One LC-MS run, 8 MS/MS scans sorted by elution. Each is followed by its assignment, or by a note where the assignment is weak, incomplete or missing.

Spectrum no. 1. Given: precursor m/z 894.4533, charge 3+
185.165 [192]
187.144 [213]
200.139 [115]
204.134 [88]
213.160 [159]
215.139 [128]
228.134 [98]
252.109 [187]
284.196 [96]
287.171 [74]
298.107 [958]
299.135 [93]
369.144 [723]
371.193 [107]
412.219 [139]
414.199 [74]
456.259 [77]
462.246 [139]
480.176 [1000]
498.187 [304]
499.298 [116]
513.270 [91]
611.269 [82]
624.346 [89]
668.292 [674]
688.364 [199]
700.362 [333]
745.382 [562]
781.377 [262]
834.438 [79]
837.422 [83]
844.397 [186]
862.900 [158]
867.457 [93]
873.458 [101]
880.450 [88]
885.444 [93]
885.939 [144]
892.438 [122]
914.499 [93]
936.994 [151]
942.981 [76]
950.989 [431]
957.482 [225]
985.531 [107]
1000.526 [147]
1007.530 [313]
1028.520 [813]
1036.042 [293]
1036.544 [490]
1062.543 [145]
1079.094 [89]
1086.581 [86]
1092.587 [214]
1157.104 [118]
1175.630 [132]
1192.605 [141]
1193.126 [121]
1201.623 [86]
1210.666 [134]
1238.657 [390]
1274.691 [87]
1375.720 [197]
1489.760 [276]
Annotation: {"y2 +C[Trioxidation]K": 298.107, "y3 +A": 369.144, "y4 +E": 498.187, "y5 +I": 611.269, "y6 +G": 668.292, "y7 +I": 781.377, "b4": 456.259, "b7 +C[Carbamidomethyl]VE": 844.397, "b8 +L": 957.482, "b9 +A": 1028.520, "b11 +PL": 1238.657, "b12 +H": 1375.720, "b12^2+": 688.364, "b13 +N": 1489.760, "b13^2+": 745.382, "b15^2+ +PS": 837.422, "b17^2+ +NI": 950.989, "b18^2+ +I": 1007.530, "b19^2+ +G": 1036.042, "b20^2+ +I": 1092.587, "b21^2+ +E": 1157.104, "y4-H2O": 480.176, "b16-H2O^2+": 885.444, "b16-NH3^2+": 885.939, "a9": 1000.526, "a11": 1210.666, "int. NI-CO": 200.139, "int. NI": 228.134, "int. HN": 252.109, "int. IIG": 284.196, "int. NPS": 299.135, "int. GIEA": 371.193, "int. PSNI": 412.219, "int. PLHN": 462.246, "b19^2+ 13C": 1036.544}
Candidates, best first: {"AIRDC[Carbamidomethyl]VELAPLHNPSNIIGIEAC[Trioxidation]K": "probable"}
PTMs: carbamidomethylation on C5 and trioxidation on C23; Chemical formula: C113H189N33O38S2; Calculated monoisotopic mass: 2680.3313 Da; Backbone bonds with an ion: 14 of 23; Order not shown by the fragments: A1-D4, C5-E7, P10-L11, P14-S15, N16-I17, C23-K24

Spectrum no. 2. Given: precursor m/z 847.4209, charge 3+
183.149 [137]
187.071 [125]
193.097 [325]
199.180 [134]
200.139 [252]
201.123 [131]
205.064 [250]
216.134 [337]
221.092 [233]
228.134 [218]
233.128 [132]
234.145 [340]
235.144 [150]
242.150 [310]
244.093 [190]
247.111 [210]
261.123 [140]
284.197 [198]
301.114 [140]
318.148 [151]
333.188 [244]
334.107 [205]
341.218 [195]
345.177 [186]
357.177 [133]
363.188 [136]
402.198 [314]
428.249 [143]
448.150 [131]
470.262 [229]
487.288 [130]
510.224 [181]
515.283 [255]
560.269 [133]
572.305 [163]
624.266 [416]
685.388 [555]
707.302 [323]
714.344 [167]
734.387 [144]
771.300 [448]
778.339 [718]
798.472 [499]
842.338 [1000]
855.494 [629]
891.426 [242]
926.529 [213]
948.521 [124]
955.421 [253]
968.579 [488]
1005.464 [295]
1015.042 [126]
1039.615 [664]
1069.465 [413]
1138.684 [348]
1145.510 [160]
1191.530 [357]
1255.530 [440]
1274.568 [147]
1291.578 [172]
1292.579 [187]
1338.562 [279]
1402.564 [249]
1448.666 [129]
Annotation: {"y2 +SK": 234.145, "y3 +E": 363.188, "y6 +M[Dioxidation]NM": 771.300, "y7 +A": 842.338, "y8 +L": 955.421, "y9 +N": 1069.465, "y11 +GE": 1255.530, "y12 +M[Oxidation]": 1402.564, "b2 +SK": 216.134, "b4 +AD": 402.198, "b5 +I": 515.283, "b6 +G": 572.305, "b7 +L": 685.388, "b8 +I": 798.472, "b9 +G": 855.494, "b9^2+": 428.249, "b10 +L": 968.579, "b11 +A": 1039.615, "b12 +V": 1138.684, "y3-H2O": 345.177, "y12-CH4SO": 1338.562, "a5": 487.288, "int. AD": 187.071, "int. KA": 200.139, "int. M[Oxidation]G": 205.064, "int. NL": 228.134, "int. GLA": 242.150, "int. EN": 244.093, "int. VM[Oxidation]": 247.111, "int. IGL": 284.197, "int. GEN": 301.114, "int. AVM[Oxidation]": 318.148, "int. M[Oxidation]GE": 334.107, "int. GLIG": 341.218, "int. ENL": 357.177, "int. M[Oxidation]GEN": 448.150}
Candidates, best first: {"SKADIGLIGLAVM[Oxidation]GENLAM[Dioxidation]NMESK": "possible", "SKADIGLIGLAVM[Oxidation]GENLAMNM[Dioxidation]ESK": "possible"}

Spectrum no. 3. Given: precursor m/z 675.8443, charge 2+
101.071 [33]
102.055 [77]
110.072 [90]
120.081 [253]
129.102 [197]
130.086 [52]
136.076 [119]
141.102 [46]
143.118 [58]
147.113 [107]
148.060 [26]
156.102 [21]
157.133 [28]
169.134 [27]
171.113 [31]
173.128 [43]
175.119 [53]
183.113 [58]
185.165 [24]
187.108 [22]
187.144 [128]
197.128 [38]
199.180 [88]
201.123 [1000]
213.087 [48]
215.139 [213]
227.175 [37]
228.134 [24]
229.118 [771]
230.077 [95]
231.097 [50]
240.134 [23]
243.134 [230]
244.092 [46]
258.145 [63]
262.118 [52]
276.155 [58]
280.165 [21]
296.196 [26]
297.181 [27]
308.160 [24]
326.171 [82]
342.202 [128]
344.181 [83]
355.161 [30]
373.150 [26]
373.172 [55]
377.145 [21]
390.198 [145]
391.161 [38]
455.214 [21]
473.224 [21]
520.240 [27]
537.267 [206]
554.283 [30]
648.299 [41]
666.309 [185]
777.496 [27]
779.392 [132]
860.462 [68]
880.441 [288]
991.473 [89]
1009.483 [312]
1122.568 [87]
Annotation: {"y1 +K": 147.113, "y2 +Q[Deamidated]": 276.155, "y3 +N": 390.198, "y4 +F": 537.267, "y5 +E": 666.309, "y6 +I": 779.392, "y7 +T": 880.441, "y8 +E": 1009.483, "y9 +I": 1122.568, "b2 +DL": 229.118, "b3 +I": 342.202, "y1-H2O": 129.102, "y1-NH3": 130.086, "y2-H2O": 258.145, "y3-NH3": 373.172, "y4-NH3": 520.240, "y5-H2O": 648.299, "y8-H2O": 991.473, "b5-H2O": 554.283, "a2": 201.123, "int. TI-CO": 187.144, "int. TI-H2O": 197.128, "int. LI-CO": 199.180, "int. ET-H2O": 213.087, "int. TI": 215.139, "int. LI": 227.175, "int. ET": 231.097, "int. IE": 243.134, "int. NQ[Deamidated]": 244.092, "int. FN": 262.118, "int. IET-H2O": 326.171, "int. IET": 344.181, "int. EFN-H2O": 373.150, "int. EFN": 391.161, "int. ETIE": 473.224, "Imm-E": 102.055, "Imm-F": 120.081}
Candidates, best first: {"DLIETIEFNQ[Deamidated]K": "confident"}
PTMs: deamidation on Q10; Chemical formula: C60H95N13O22; Calculated monoisotopic mass: 1349.6715 Da; Backbone bonds with an ion: 9 of 10; Order not shown by the fragments: D1-L2

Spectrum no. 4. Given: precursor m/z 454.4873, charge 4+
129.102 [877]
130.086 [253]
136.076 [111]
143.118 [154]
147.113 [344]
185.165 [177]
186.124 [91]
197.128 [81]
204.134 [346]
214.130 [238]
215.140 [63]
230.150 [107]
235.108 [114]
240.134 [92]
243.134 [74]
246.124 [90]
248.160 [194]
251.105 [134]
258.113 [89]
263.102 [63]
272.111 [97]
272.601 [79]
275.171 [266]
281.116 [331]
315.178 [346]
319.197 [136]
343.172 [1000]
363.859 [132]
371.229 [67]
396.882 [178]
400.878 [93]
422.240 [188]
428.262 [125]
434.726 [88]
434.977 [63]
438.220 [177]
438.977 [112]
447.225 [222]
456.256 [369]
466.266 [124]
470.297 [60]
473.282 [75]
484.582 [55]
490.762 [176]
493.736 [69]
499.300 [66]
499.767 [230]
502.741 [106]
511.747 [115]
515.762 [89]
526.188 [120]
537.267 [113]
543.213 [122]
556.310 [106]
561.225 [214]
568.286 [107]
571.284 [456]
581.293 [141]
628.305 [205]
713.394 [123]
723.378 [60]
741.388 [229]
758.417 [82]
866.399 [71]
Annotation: {"y1 +K": 147.113, "y2 +T": 248.160, "y3 +A": 319.197, "y4 +F": 466.266, "y5 +D": 581.293, "b2 +RG": 214.130, "b3 +E": 343.172, "b4 +L": 456.256, "b5 +D": 571.284, "b6 +G": 628.305, "b7 +I": 741.388, "b9^2+ +KE[Cation:Al]": 511.747, "b10^2+ +L": 568.286, "y1-H2O": 129.102, "y1-NH3": 130.086, "y2-H2O": 230.150, "b7-H2O": 723.378, "b9-H2O^2+": 502.741, "a3": 315.178, "a4": 428.262, "a7": 713.394, "int. EL-CO": 215.140, "int. DF-CO": 235.108, "int. EL": 243.134, "int. DF": 263.102}
Candidates, best first: {"RGELDGIKELVDFATK + an aluminium ion in place of three protons (+23.958 Da) (site open)": "probable"}

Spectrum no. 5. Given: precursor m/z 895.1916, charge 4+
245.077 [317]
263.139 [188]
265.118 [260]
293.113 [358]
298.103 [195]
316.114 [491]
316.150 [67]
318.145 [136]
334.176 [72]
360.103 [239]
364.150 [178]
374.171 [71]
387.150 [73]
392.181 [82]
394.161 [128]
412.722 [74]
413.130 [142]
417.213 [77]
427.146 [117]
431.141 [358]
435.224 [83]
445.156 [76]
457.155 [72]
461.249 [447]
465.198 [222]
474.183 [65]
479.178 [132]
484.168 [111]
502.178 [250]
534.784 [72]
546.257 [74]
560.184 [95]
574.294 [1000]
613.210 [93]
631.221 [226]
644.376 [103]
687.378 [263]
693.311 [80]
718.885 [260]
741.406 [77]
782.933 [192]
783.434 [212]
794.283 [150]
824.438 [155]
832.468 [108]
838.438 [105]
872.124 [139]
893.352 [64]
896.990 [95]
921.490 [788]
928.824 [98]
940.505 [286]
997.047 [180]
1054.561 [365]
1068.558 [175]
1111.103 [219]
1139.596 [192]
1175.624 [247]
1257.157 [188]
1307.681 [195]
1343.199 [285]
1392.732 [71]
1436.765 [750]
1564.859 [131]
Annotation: {"y5": 574.294, "y6 +L": 687.378, "y7 +H": 824.438, "y7^2+": 412.722, "y8 +P": 921.490, "y8^2+": 461.249, "y9 +F": 1068.558, "y9^2+": 534.784, "y10 +A": 1139.596, "y13 +PTV": 1436.765, "y13^2+": 718.885, "y14 +K": 1564.859, "y14^2+": 782.933, "y15^2+ +V": 832.468, "y16^2+ +Q[Deamidated]": 896.990, "y17^2+ +S": 940.505, "y18^2+ +L": 997.047, "y19^2+ +D": 1054.561, "y20^2+ +I": 1111.103, "y21^2+ +E": 1175.624, "y22^2+ +Y": 1257.157, "y22^3+": 838.438, "y23^2+ +T": 1307.681, "y23^3+": 872.124, "y24^2+ +A": 1343.199, "y25^2+ +V": 1392.732, "y25^3+": 928.824, "b3 +ADE": 316.114, "b4 +D": 431.141, "b5 +A": 502.178, "b6 +E": 631.221, "b7 +Y": 794.283, "b8 +V": 893.352, "b3-H2O": 298.103, "b4-H2O": 413.130, "b5-H2O": 484.168, "b6-H2O": 613.210, "a5": 474.183, "int. DE": 245.077, "int. YV": 263.139, "int. TY": 265.118, "int. EY": 293.113, "int. DLS": 316.150, "int. YVA": 334.176, "int. DED": 360.103, "int. AEY": 364.150, "int. EYV-H2O": 374.171, "int. EYV": 392.181, "int. TYE": 394.161, "int. YVAT": 435.224, "int. EDAE": 445.156, "int. ATYE": 465.198, "int. DAEY": 479.178, "y14^2+ 13C": 783.434}
Candidates, best first: {"ADEDAEYVATYEIDLSQ[Deamidated]VKPTVAFPHLPSNTR": "confident"}
PTMs: deamidation on Q17; Chemical formula: C159H241N39O55; Calculated monoisotopic mass: 3576.7260 Da; Backbone bonds with an ion: 23 of 31; Order not shown by the fragments: A1-E3, P20-V22, P28-R32

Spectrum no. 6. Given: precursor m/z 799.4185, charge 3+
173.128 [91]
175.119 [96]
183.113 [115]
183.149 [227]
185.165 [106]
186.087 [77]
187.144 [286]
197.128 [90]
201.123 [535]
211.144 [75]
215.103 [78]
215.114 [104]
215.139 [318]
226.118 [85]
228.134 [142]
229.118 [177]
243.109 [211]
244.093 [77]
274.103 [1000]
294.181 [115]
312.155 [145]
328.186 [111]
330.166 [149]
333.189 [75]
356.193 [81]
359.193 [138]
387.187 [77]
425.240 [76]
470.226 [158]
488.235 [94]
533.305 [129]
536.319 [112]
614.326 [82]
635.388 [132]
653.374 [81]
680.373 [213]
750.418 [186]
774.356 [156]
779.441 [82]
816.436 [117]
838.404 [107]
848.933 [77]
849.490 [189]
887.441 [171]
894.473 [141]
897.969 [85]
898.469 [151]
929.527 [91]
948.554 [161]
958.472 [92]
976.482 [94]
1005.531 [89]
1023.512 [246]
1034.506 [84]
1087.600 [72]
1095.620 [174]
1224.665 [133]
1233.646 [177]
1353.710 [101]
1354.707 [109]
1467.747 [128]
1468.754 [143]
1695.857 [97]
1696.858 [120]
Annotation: {"y2 +FK": 294.181, "y4 +NK": 536.319, "y5 +V": 635.388, "y6 +D": 750.418, "y7 +V": 849.490, "y7^2+": 425.240, "y8 +V": 948.554, "y9 +F": 1095.620, "y10 +E": 1224.665, "y11 +E": 1353.710, "y12 +N[Deamidated]": 1468.754, "y14 +DL": 1696.858, "y14^2+": 848.933, "y15^2+ +V": 898.469, "y17^2+ +TI": 1005.531, "b3 +SAD": 274.103, "b4 +I": 387.187, "b5 +T": 488.235, "b5-H2O": 470.226, "a4": 359.193, "int. DIT-H2O": 312.155, "int. IVD": 328.186, "int. DIT": 330.166, "y11 13C": 1354.707}
Candidates, best first: {"SADITIVDLN[Deamidated]EEFVVDVNKFK": "possible", "SADITIVDLNEEFVVDVNKFK with an M+1 precursor": "unlikely"}

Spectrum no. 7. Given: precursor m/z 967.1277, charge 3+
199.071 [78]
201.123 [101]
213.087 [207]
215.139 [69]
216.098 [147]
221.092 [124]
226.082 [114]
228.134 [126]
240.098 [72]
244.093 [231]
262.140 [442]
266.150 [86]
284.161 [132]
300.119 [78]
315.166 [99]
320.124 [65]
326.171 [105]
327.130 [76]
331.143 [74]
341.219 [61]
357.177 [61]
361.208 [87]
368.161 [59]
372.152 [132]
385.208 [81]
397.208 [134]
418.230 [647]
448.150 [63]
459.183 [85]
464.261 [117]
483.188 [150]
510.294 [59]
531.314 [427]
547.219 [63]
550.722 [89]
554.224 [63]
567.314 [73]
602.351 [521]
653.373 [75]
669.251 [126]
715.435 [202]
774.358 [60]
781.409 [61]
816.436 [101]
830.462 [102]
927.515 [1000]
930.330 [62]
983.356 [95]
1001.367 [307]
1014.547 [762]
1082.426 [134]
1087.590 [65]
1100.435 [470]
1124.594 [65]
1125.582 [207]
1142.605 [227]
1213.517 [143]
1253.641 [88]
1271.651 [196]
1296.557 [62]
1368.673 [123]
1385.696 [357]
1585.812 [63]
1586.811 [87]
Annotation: {"y2 +N[Deamidated]K": 262.140, "y3 +V": 361.208, "y4 +G": 418.230, "y5 +L": 531.314, "y6 +A": 602.351, "y7 +I": 715.435, "y8 +D": 830.462, "y9 +P": 927.515, "y9^2+": 464.261, "y10 +S": 1014.547, "y11 +Q": 1142.605, "y12 +E": 1271.651, "y13 +N": 1385.696, "y15 +SI": 1585.812, "b2 +YG": 221.092, "b3 +F": 368.161, "b4 +D": 483.188, "b5 +A": 554.224, "b6 +D": 669.251, "b8 +TC[Carbamidomethyl]": 930.330, "b9 +A": 1001.367, "b10 +V": 1100.435, "b11 +L": 1213.517, "y11-H2O": 1124.594, "y11-NH3": 1125.582, "y12-H2O": 1253.641, "b9-H2O": 983.356, "b10-H2O": 1082.426, "b12-H2O": 1296.557, "int. SI": 201.123, "int. PD": 213.087, "int. LT": 215.139, "int. QS": 216.098, "int. NE-H2O": 226.082, "int. IN": 228.134, "int. NE": 244.093, "int. SPD": 300.119, "int. SIN": 315.166, "int. GFD": 320.124, "int. PDI": 326.171, "int. C[Carbamidomethyl]AV": 331.143, "int. ALGV": 341.219, "int. INE": 357.177, "int. NEQ": 372.152, "int. LGVN[Deamidated]": 385.208, "int. PDIA": 397.208, "int. ADTC[Carbamidomethyl]": 448.150, "int. NEQS": 459.183, "int. PDIAL": 510.294, "int. PDIALG": 567.314, "y15 13C": 1586.811}
Candidates, best first: {"YGFDADTC[Carbamidomethyl]AVLTSINEQSPDIALGVN[Deamidated]K": "confident"}
PTMs: carbamidomethylation on C8 and deamidation on N26; Chemical formula: C125H195N31O46S; Calculated monoisotopic mass: 2898.3593 Da; Backbone bonds with an ion: 22 of 26; Order not shown by the fragments: Y1-G2, T7-C8, S13-I14, N26-K27

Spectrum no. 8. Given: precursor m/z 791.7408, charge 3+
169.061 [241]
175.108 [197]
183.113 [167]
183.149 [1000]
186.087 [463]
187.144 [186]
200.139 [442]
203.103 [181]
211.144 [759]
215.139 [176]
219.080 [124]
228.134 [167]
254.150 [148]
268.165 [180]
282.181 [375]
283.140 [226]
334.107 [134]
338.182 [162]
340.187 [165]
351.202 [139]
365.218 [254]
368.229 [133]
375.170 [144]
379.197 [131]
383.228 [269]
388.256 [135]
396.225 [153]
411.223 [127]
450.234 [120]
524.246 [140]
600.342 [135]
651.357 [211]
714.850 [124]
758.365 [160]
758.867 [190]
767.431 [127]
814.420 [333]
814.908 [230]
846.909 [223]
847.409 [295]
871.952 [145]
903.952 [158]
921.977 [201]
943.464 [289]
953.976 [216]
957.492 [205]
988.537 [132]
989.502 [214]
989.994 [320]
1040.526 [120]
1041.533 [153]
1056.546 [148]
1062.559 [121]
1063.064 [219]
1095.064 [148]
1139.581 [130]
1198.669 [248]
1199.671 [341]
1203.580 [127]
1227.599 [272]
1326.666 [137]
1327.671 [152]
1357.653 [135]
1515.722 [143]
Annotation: {"y2 +YR": 338.182, "y4 +GE": 524.246, "y8": 1041.533, "y10 +AD": 1227.599, "y11 +V": 1326.666, "b2 +NL": 228.134, "b3 +M[Oxidation]": 375.170, "y16-H2O^2+": 953.976, "y17-H2O^2+": 989.502, "y17-NH3^2+": 989.994, "b17-H2O^2+": 943.464, "a2": 200.139, "y11 13C": 1327.671}
Candidates, best first: {"NLM[Oxidation]ADILEQVADFLEKGEYR with an M+3 precursor": "likely"}

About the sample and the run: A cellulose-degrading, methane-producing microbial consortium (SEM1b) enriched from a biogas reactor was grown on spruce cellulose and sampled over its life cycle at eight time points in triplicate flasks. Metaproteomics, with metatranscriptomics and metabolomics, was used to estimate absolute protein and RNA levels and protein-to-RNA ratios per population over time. Proteins were proteolysed with trypsin. Peptides were fragmented with HCD and the spectra were recorded on Q Exactive.